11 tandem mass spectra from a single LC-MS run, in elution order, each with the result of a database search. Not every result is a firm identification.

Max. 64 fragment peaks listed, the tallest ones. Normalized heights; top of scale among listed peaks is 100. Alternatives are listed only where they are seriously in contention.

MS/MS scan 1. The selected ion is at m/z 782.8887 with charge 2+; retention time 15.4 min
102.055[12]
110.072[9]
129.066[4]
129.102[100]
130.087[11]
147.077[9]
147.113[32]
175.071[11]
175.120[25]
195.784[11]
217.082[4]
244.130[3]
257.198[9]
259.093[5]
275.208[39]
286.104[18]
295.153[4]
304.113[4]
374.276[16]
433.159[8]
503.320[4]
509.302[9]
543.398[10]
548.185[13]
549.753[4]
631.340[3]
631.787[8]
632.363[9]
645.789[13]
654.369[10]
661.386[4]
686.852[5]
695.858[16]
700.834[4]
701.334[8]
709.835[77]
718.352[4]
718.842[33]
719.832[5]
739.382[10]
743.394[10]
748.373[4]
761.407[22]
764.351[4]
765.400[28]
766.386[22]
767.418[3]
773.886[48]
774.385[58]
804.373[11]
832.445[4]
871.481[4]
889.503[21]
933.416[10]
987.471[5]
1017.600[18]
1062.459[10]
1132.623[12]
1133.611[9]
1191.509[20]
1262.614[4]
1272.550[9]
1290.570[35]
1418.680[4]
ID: SSEEDKKEEEVKK
Match confidence: near certain, 99%
Peak labels:
E immonium: 102.055
y1-H2O: 129.102
y1-NH3: 130.087
a2: 147.077
y1: 147.113
b2: 175.071
int SE: 217.082
int DK: 244.130
y2-H2O: 257.198
int EE: 259.093
y2: 275.208
b3-H2O: 286.104
b3: 304.113
y3: 374.276
b4: 433.159
y4: 503.320
y8(2+): 509.302
b5: 548.185
y10(2+): 631.340
y5: 632.363
b11(2+): 645.789
y11-H2O(2+): 686.852
y11(2+): 695.858
b12-H2O(2+): 700.834
b12-NH3(2+): 701.334
b12(2+): 709.835
y12(2+): 739.382
y6-H2O: 743.394
y6: 761.407
precursor-H2O(2+): 773.886
precursor-NH3(2+): 774.385
b7: 804.373
y7-H2O: 871.481
y7: 889.503
b8: 933.416
y8: 1017.600
b9: 1062.459
y9: 1132.623
b10: 1191.509
b11-H2O: 1272.550
b11: 1290.570
b12: 1418.680

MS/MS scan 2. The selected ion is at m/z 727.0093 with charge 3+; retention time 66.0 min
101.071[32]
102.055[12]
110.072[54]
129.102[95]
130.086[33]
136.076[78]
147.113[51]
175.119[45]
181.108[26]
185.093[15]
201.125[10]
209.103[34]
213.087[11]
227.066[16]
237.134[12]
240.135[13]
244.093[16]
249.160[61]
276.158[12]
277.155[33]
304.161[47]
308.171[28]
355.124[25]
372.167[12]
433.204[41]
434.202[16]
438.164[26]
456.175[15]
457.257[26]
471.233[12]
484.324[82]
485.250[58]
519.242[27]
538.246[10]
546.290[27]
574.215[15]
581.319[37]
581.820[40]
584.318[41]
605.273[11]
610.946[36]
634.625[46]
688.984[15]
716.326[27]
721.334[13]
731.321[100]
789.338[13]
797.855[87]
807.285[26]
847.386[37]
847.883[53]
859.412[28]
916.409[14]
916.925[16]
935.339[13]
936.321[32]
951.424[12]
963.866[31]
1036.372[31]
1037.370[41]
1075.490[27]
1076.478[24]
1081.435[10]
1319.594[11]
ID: LYAHVYGNGQSEKPDENEK picked at isotope +1
Match confidence: very likely, 90%
Peak labels:
Q immonium: 101.071
E immonium: 102.055
H immonium: 110.072
y1-H2O: 129.102
y1-NH3: 130.086
Y immonium: 136.076
y1: 147.113
int AH-CO: 181.108
int PD-CO: 185.093
int AH: 209.103
int PD: 213.087
int HV: 237.134
int EN: 244.093
a2: 249.160
y2: 276.158
b2: 277.155
int AHV: 308.171
int YAH: 372.167
int VYGN: 434.202
int PDEN: 456.175
a4: 457.257
int YAHV: 471.233
b4: 485.250
y4: 519.242
y9(2+): 538.246
b5: 584.318
y16(3+): 610.946
y17(3+): 634.625
y18(3+): 688.984
y13(2+): 716.326
y6: 731.321
y14-NH3(2+): 789.338
y14(2+): 797.855
y15(2+): 847.386
y15(2+) 13C: 847.883
y7: 859.412
y17(2+): 951.424
y9: 1075.490
b12: 1319.594

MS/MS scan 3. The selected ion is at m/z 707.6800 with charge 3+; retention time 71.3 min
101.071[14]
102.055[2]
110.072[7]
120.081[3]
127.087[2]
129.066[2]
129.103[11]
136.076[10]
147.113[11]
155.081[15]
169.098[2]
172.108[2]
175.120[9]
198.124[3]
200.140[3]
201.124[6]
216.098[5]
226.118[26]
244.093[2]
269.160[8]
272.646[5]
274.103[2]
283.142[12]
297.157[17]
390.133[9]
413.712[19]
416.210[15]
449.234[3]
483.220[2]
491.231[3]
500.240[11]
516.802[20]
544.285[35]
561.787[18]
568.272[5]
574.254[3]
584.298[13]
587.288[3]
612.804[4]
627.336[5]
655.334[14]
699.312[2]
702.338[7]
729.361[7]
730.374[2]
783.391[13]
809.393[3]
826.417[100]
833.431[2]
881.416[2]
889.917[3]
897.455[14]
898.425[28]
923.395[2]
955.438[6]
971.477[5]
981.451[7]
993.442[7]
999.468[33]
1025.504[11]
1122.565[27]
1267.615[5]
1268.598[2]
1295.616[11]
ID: RQMPAAQDTPGAAPGQPGAGSR
Match confidence: near certain, 99%
Peak labels:
Q immonium: 101.071
int PG-CO: 127.087
int GA: 129.066
int PG: 155.081
int PA: 169.098
y1: 175.120
int QP-CO: 198.124
int AGS: 216.098
int QP: 226.118
int QD: 244.093
y6(2+): 272.646
int PGQ: 283.142
int PGAA: 297.157
y9(2+): 413.712
b3: 416.210
y10(2+): 449.234
int PAAQD: 483.220
b9-H2O(2+): 491.231
b9(2+): 500.240
y6: 544.285
y13(2+): 561.787
b11-H2O(2+): 568.272
b5: 584.298
a6: 627.336
b6: 655.334
y8: 729.361
b7: 783.391
y9-NH3: 809.393
y9: 826.417
y10: 897.455
b8: 898.425
a9: 971.477
b9-H2O: 981.451
b9: 999.468
y12: 1025.504
y13: 1122.565
a13: 1267.615
b13: 1295.616

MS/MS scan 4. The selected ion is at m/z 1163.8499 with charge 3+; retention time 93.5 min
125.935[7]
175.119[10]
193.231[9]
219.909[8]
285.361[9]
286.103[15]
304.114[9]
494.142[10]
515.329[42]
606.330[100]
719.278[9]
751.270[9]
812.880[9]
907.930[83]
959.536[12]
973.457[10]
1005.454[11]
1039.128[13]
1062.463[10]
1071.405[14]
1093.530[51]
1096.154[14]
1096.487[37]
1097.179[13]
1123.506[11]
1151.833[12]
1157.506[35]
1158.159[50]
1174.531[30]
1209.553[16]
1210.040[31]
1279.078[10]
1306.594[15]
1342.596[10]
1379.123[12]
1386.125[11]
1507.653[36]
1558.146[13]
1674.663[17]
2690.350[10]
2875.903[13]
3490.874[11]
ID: SDTATGGESAGHATSSQEPSGC[Carbamidomethyl]SDQRPAEDLNIR picked at isotope +1
Match confidence: very likely, 85%
Also possible: SDTATGGESAGHATSSQ[Deamidated]EPSGC[Carbamidomethyl]SDQRPAEDLNIR [long shot, 5%]
Deamidation and a 13C precursor both add about 1 Da.
Peak labels, assuming the first:
y1: 175.119
b3-H2O: 286.103
b3: 304.114
y4: 515.329
y10(2+): 606.330
b8: 719.278
y16(2+): 907.930
y32(3+): 1096.154
y32(3+) 13C: 1096.487
y20(2+): 1123.506
precursor-H2O(3+): 1157.506
y22(2+): 1209.553
y24(2+): 1306.594
b18: 1674.663

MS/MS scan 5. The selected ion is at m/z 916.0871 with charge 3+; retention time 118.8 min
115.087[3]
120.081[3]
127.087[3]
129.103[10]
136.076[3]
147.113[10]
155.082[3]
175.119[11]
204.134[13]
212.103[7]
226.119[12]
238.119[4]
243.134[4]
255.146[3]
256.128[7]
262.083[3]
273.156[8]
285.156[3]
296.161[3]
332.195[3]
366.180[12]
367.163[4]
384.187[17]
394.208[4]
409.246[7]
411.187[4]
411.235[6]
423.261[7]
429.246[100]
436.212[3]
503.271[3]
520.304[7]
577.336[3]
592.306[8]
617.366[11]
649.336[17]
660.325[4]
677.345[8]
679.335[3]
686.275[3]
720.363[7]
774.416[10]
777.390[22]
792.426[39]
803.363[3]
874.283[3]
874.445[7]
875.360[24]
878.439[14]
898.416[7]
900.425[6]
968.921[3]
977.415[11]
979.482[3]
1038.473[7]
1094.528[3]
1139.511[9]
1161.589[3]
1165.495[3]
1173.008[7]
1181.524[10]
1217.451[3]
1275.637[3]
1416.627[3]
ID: GPTQPPTLPAGSGSNDETC[Carbamidomethyl]TGAGYPQGK picked at isotope +1
Match confidence: very likely, 90%
Peak labels:
a2: 127.087
y1-H2O: 129.103
Y immonium: 136.076
y1: 147.113
b2: 155.082
y2: 204.134
int QP: 226.119
b3-H2O: 238.119
b3: 256.128
int PPT: 296.161
y3: 332.195
b4-H2O: 366.180
b4-NH3: 367.163
b4: 384.187
int PPTL: 409.246
y4-H2O: 411.235
y4: 429.246
int PPTLPA: 577.336
y5: 592.306
y6: 649.336
b7: 679.335
y7: 720.363
b8-H2O: 774.416
y8: 777.390
b8: 792.426
y9: 878.439
y20-NH3(2+): 968.921
y20(2+): 977.415
y10: 1038.473
y11: 1139.511
b13: 1161.589
y24-NH3(2+): 1173.008
y24(2+): 1181.524

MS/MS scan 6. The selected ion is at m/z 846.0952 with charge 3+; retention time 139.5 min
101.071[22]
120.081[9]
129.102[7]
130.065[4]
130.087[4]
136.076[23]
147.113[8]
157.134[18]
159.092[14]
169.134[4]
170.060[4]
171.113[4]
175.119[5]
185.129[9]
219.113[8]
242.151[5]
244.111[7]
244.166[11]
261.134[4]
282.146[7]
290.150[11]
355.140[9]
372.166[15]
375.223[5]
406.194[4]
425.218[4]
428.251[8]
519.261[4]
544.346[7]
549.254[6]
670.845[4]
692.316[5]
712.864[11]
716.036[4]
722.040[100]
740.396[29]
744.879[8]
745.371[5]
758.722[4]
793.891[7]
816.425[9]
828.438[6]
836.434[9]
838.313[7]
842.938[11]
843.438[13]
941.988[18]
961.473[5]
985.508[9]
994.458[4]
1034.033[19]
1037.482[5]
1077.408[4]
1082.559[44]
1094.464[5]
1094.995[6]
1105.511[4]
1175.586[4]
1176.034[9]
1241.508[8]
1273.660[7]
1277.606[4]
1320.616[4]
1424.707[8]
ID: WGQPPSPTPVPRPPDADPNTPSPK picked at isotope +1
Match confidence: very likely, 90%
Peak labels:
Q immonium: 101.071
y1-H2O: 129.102
y1-NH3: 130.087
y1: 147.113
W immonium: 159.092
b2: 244.111
y2: 244.166
int PPS: 282.146
b3-NH3: 355.140
b3: 372.166
y4: 428.251
b5-NH3: 549.254
y21(3+): 722.040
y7: 740.396
y14(2+): 744.879
y16(2+): 842.938
y16(2+) 13C: 843.438
y18(2+): 941.988
y19(2+): 985.508
y20(2+): 1034.033
y21(2+): 1082.559

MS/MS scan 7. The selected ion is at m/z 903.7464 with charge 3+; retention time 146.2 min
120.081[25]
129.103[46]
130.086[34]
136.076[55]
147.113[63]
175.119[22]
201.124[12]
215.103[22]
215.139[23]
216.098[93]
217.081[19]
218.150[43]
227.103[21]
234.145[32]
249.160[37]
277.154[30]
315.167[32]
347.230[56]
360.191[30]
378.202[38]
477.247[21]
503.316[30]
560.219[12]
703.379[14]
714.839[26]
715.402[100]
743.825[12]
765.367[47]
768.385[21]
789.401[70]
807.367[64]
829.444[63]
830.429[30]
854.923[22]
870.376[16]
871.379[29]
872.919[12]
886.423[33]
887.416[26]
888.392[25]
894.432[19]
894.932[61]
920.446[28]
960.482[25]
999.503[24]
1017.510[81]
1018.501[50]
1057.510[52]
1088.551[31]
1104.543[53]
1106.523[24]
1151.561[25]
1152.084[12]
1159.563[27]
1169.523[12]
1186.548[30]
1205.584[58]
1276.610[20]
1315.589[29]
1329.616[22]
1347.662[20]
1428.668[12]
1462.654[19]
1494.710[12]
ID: VDSEENTLNSQ[Deamidated]TNATSGMNPDGVLSK
Match confidence: long shot, 30%
Also possible: VDSEENTLNSQTN[Deamidated]ATSGMNPDGVLSK [long shot, 30%]; VDSEENTLN[Deamidated]SQTNATSGMNPDGVLSK [long shot, 25%]; VDSEENTLNSQTNATSGMNPDGVLSK picked at isotope +1 [long shot, 5%]
Peak labels, assuming the first:
y1-H2O: 129.103
y1-NH3: 130.086
y1: 147.113
b2: 215.103
y4-NH3(2+): 215.139
y2: 234.145
int LNS: 315.167
y3: 347.230
y5: 503.316
b5: 560.219
y7: 715.402
y8: 829.444
b8-H2O: 870.376
b8-NH3: 871.379
b8: 888.392
y9: 960.482
y10-H2O: 999.503
y10: 1017.510
y20(2+): 1018.501
y11: 1104.543
y12: 1205.584
y13: 1276.610

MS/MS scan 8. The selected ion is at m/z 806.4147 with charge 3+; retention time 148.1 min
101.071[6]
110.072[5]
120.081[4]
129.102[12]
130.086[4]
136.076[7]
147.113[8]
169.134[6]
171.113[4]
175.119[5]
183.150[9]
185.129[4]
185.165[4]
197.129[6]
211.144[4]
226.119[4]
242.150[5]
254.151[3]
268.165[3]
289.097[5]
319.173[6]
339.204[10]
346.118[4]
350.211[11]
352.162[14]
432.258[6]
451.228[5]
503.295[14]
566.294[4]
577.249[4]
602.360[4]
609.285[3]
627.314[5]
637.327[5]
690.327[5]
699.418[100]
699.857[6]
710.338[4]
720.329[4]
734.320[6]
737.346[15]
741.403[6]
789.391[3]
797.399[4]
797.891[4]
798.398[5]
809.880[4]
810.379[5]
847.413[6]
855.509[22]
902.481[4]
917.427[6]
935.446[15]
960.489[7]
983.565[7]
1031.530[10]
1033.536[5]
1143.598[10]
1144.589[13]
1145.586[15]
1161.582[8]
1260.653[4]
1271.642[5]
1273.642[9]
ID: KSEYTQPTPIQC[Carbamidomethyl]QGVPVALSGR picked at isotope +1
Match confidence: very likely, 90%
Peak labels:
Q immonium: 101.071
Y immonium: 136.076
int VP-CO: 169.134
int VA: 171.113
y1: 175.119
int PI-CO: 183.150
int AL: 185.129
int VP: 197.129
int PI: 211.144
int QP: 226.119
int IQ: 242.150
int GVP: 254.151
int PVA: 268.165
int QC[Carbamidomethyl]: 289.097
y3: 319.173
int PIQ: 339.204
int C[Carbamidomethyl]QG: 346.118
y7(2+): 350.211
y4: 432.258
y5: 503.295
y6: 602.360
b5: 609.285
b11(2+): 637.327
y7: 699.418
b6-NH3: 720.329
b6: 737.346
y14(2+): 741.403
b14(2+): 809.880
b14(2+) 13C: 810.379
y9: 855.509
b8-H2O: 917.427
b8: 935.446
y10: 983.565
y11: 1143.598
y21(2+): 1144.589
b10: 1145.586
y12: 1271.642
b11: 1273.642

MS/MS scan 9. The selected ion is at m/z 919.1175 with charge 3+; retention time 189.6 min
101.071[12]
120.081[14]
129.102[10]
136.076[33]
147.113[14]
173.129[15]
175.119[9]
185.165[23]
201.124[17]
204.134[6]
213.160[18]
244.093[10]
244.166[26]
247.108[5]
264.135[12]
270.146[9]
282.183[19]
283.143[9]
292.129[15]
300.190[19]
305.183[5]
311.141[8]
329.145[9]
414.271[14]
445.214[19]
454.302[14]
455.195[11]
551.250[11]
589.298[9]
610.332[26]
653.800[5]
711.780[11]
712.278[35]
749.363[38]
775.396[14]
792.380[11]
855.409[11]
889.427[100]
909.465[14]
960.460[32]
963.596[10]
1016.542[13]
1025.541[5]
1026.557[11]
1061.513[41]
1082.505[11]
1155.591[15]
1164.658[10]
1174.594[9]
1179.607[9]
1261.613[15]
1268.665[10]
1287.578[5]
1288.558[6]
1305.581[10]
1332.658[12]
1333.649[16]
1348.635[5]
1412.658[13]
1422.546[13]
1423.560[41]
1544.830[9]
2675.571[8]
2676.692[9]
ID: LSSFATSVAEDQSVASLTAPQTEETGK picked at isotope +1
Match confidence: very likely, 90%
Peak labels:
Q immonium: 101.071
F immonium: 120.081
y1-H2O: 129.102
y1: 147.113
a2: 173.129
b2: 201.124
y2: 204.134
b3-H2O: 270.146
y3: 305.183
y8(2+): 445.214
b6-H2O: 589.298
b8-H2O: 775.396
y7: 792.380
y8: 889.427
y9: 960.460
y10: 1061.513
y11: 1174.594
y12: 1261.613
b13-H2O: 1305.581
y13: 1332.658

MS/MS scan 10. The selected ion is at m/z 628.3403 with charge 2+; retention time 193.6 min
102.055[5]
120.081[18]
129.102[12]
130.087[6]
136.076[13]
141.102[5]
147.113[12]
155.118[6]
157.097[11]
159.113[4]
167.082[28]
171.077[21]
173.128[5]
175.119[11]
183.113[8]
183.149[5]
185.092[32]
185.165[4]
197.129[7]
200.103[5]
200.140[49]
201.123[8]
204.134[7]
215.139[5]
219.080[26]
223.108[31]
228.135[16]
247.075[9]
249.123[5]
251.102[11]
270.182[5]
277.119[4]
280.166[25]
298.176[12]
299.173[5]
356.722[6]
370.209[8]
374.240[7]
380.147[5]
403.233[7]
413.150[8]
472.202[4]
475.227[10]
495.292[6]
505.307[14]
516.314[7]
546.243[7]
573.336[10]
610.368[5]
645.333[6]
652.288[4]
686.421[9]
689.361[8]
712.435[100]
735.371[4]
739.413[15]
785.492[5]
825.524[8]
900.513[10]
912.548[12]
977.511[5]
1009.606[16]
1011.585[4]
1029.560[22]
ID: DMPSIPVLNAAK
Match confidence: near certain, 99%
Peak labels:
y1-H2O: 129.102
y1-NH3: 130.087
y1: 147.113
y2-H2O: 200.140
y2-NH3: 201.123
a2: 219.080
b2: 247.075
int PSI-H2O: 280.166
int PSI: 298.176
int LNA: 299.173
y7(2+): 356.722
int LNAA: 370.209
y4: 403.233
b4-H2O: 413.150
int PVLNA: 495.292
y10(2+): 505.307
y5: 516.314
y7: 712.435
y8: 825.524
y9: 912.548
y10: 1009.606

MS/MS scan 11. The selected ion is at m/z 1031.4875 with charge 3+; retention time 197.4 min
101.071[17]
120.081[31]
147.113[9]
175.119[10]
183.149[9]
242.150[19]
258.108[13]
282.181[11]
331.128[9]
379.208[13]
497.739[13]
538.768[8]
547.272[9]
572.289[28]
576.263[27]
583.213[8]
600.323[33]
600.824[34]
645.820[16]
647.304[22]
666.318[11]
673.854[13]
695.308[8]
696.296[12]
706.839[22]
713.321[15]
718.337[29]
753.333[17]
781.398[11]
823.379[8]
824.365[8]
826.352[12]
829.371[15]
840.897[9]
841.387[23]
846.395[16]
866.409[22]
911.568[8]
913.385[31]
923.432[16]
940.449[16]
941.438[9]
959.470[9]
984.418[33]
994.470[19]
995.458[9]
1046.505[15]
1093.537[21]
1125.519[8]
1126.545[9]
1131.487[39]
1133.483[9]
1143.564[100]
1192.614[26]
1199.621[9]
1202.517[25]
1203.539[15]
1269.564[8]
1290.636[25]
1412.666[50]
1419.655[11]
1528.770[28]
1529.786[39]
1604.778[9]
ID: QGGQGDGIQVNSQFQQEFPSLQAAGDQEK picked at isotope +1
Match confidence: very likely, 90%
Peak labels:
a1: 101.071
F immonium: 120.081
y1: 147.113
int IQ: 242.150
int QE: 258.108
y11(2+): 572.289
y5: 576.263
b7-NH3: 583.213
y12(2+): 645.820
y6: 647.304
b8-H2O: 695.308
b8-NH3: 696.296
b8: 713.321
y7: 718.337
b9-H2O: 823.379
y8-NH3: 829.371
b9: 841.387
y8: 846.395
b10-NH3: 923.432
b10: 940.449
y9: 959.470
y10: 1046.505
y11-NH3: 1126.545
y11: 1143.564
y12: 1290.636

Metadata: The biological source of the sample is Homo sapiens. Sample conditions: material: cell line; strain: A2780CP70. The digestion used trypsin. Fragment ions were generated by HCD.